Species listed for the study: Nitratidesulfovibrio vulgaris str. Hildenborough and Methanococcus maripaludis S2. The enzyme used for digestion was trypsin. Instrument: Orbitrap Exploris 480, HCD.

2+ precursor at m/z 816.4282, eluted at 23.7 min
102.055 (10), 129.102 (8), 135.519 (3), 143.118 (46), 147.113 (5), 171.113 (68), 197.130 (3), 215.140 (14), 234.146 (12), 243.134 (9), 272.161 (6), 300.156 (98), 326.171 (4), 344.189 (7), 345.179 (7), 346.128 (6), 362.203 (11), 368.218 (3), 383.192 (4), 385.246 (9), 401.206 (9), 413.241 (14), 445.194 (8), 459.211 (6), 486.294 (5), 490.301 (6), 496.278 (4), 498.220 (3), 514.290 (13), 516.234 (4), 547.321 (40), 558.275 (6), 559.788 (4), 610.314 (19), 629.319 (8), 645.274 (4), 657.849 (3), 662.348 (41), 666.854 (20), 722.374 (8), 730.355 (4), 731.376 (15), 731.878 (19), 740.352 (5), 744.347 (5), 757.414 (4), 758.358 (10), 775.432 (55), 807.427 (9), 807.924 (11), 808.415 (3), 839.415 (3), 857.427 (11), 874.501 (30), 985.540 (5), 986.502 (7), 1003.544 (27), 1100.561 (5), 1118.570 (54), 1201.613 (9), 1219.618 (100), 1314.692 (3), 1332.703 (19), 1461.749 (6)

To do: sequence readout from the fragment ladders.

Precursor neutral mass is 1630.842 Da (m/z 816.4282, charge state 2+).

y series, C-terminal end first, starting from the mass of water plus a proton (19.018):
y1 147.113: +128.095 = K
y2 234.146: +87.033 = S
y3 362.203: +128.057 = Q
y4 490.301: +128.098 = K
y5 547.321: +57.020 = G
y6 662.348: +115.027 = D
y7 775.432: +113.084 = L/I
y8 874.501: +99.069 = V
y9 1003.544: +129.043 = E
y10 1118.570: +115.026 = D
y11 1219.618: +101.048 = T
y12 1332.703: +113.085 = L/I
y13 1461.749: +129.046 = E
Last y ion to MH+: 170.10 = a gap consistent with A + V, or G + L/I

b ladder, starting at 1.007 for a proton, read from the N-terminus:
b2 171.113: +170.106 = a gap consistent with A + V, or G + L/I
b3 300.156: +129.043 = E
b4 413.241: +113.085 = L/I
b5 514.290: +101.049 = T
b6 629.319: +115.029 = D
b7 758.358: +129.039 = E
b8 857.427: +99.069 = V

Reading, N- to C-terminus: {170.106}ELTDEVLDGKQSK (unresolved stretches are given as masses). L = Leu or Ile.

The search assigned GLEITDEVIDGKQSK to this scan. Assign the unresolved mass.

- GL: calculated 170.106, observed 170.106
Its calculated mass is 1630.841 Da, and the precursor gives 1630.842.

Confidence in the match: confident
Ions assigned: immonium E at 102.06, y1-H2O at 129.10, a2 at 143.12, y1 at 147.11, b2 at 171.11, internal IT-H2O at 197.13, internal IT at 215.14, y2 at 234.15, internal LE at 243.13, a3 at 272.16, b3 at 300.16, y3-NH3 at 345.18, internal TDE at 346.13, y3 at 362.20, a4 at 385.25, b4 at 413.24, internal TDEV at 445.19, internal EITD at 459.21, a5 at 486.29, y4 at 490.30, b5-H2O at 496.28, b5 at 514.29, y5 at 547.32, y10++ at 559.79, y11++ at 610.31, b6 at 629.32, y12-H2O++ at 657.85, y6 at 662.35, y12++ at 666.85, y13-H2O++ at 722.37, y13++ at 731.38, y13++ 13C at 731.88, b7-H2O at 740.35, b7 at 758.36, y7 at 775.43, precursor-H2O++ at 807.43, precursor-H2O++ 13C at 807.92, b8-H2O at 839.42, b8 at 857.43, y8 at 874.50, y9-H2O at 985.54, y9 at 1003.54, y10-H2O at 1100.56, y10 at 1118.57, y11-H2O at 1201.61, y11 at 1219.62, y12-H2O at 1314.69, y12 at 1332.70, y13 at 1461.75